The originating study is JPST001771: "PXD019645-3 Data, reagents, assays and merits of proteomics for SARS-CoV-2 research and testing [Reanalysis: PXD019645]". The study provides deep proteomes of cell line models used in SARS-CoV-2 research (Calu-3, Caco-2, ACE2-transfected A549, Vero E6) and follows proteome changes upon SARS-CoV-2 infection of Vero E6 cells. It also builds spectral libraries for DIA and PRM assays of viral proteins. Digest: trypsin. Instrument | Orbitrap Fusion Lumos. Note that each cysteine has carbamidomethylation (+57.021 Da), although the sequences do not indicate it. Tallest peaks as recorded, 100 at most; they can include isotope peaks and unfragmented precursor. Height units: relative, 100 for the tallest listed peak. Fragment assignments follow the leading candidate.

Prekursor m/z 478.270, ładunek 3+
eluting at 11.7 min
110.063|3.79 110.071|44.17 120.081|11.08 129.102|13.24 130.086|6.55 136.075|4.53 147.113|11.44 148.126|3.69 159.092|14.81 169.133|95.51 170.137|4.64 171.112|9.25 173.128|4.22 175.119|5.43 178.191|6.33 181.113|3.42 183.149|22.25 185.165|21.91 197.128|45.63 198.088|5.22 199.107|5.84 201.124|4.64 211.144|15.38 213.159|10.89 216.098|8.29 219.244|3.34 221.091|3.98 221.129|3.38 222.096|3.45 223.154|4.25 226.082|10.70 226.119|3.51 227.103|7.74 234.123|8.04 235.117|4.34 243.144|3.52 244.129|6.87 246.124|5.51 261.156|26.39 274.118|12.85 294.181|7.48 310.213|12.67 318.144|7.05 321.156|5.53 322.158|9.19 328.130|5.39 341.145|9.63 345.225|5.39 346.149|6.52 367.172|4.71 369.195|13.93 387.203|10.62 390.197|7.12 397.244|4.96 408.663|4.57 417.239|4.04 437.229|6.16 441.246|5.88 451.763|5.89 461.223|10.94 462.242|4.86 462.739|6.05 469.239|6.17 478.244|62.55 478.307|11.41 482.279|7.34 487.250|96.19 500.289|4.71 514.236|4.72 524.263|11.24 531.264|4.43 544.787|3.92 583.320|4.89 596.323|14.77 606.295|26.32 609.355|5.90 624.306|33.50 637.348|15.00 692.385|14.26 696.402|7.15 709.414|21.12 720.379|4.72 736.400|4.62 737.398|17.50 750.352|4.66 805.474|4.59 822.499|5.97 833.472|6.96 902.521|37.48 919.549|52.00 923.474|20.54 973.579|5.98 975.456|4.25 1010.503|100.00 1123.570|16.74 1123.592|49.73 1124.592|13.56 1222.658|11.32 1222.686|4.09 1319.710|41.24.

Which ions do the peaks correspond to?
* 147.113 = y1
* 261.156 = y2
* 390.197 = y3
* 487.250 = y4
* 244.129 = y4++
* 624.306 = y5
* 737.398 = y6
* 923.474 = y7
* 462.242 = y7++
* 1010.503 = y8
* 1123.592 = y9
* 1222.658 = y10
* 1319.710 = y11
* 211.144 = b2
* 310.213 = b3
* 696.402 = b6
* 129.102 = y1-H2O
* 130.086 = y1-NH3
* 243.144 = y2-H2O
* 469.239 = y4-H2O
* 606.295 = y5-H2O
* 183.149 = a2
* 169.133 = PV-CO internal
* 173.128 = LS-CO internal
* 185.165 = VL-CO internal
* 197.128 = PV internal
* 199.107 = PE-CO internal
* 201.124 = LS internal
* 213.159 = VL internal
* 227.103 = PE internal
* 235.117 = HP internal
* 246.124 = SW-CO internal
* 274.118 = SW internal
* 341.145 = PEN internal
* 387.203 = LSW internal
* 397.244 = PVLS internal
* 437.229 = WIH internal
* 500.289 = LSWI internal
* 524.263 = SWIH internal
* 583.320 = PVLSW internal
* 110.071 = Imm-H
* 159.092 = Imm-W
* 170.137 = PV-CO internal iso1
* 1124.592 = y9 iso1

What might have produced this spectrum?
IPVLSWIHPENK, 99%

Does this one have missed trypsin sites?
None.

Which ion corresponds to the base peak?
It is y8 at m/z 1010.503: the last 8 residues (SWIHPENK), charge 1+.

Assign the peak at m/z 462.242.
The peak at m/z 462.242 is assigned to y7++, which represents the last 7 residues (WIHPENK), charge 2+.